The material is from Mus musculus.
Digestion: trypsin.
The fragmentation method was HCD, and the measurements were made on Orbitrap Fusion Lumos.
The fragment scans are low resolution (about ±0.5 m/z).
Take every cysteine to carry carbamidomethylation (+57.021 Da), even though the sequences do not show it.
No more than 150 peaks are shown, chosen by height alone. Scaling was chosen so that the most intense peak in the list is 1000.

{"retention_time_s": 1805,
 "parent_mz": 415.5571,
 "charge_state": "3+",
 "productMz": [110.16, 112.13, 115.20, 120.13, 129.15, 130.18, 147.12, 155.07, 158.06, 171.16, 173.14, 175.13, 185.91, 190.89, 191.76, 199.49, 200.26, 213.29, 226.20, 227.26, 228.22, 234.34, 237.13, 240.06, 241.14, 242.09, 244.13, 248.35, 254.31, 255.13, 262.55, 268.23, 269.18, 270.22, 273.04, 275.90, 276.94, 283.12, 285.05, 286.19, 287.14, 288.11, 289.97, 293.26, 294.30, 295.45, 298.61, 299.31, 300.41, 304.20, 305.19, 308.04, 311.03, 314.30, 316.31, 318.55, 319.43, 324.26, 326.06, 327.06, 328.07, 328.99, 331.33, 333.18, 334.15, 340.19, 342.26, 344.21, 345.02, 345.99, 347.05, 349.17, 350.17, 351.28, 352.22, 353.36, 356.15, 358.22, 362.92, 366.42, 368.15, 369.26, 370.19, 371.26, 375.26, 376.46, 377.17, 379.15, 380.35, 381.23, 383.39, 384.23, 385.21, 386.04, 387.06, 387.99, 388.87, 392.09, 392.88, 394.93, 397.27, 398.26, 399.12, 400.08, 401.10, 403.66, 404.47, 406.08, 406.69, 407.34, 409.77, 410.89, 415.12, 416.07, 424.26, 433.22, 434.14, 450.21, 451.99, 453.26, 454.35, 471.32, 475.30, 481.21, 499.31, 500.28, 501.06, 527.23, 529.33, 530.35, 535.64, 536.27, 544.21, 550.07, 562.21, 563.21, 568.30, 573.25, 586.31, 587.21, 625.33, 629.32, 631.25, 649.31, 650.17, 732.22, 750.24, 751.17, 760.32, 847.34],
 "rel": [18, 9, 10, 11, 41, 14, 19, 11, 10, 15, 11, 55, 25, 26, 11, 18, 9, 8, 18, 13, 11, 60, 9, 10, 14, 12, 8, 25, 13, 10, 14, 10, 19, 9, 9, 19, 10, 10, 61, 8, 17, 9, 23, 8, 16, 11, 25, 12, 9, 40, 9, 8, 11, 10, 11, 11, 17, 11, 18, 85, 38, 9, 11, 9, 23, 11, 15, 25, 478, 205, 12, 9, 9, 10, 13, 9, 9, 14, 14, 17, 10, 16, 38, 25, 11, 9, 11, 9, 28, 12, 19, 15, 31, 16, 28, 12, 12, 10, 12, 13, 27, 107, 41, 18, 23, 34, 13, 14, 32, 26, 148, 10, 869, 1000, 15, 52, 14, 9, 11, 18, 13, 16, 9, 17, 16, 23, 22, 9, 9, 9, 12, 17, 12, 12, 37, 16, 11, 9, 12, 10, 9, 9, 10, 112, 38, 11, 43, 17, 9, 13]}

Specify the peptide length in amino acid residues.
Number of residues: 10.

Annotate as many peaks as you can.
  175.13 y1 +R
  304.20 y2 +E
  433.22 y3 +E
  562.21 y4 +E
  649.31 y5 +S
  750.24 y6 +T
  847.34 y7 +P
  285.05 b2 +RK
  398.26 b3 +L
  129.15 a1
  370.19 a3
  409.77 prec-18^3
  434.14 y3+i
  563.21 y4+i
  650.17 y5+i
  751.17 y6+i

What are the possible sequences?
RKLPTSEEER
Assignment confidence: 99%
Competing matches: none found

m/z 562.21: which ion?
m/z 562.21 = y4; the last 4 residues (EEER), charge 1+.

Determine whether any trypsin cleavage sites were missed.
2 missed: after R1 and K2.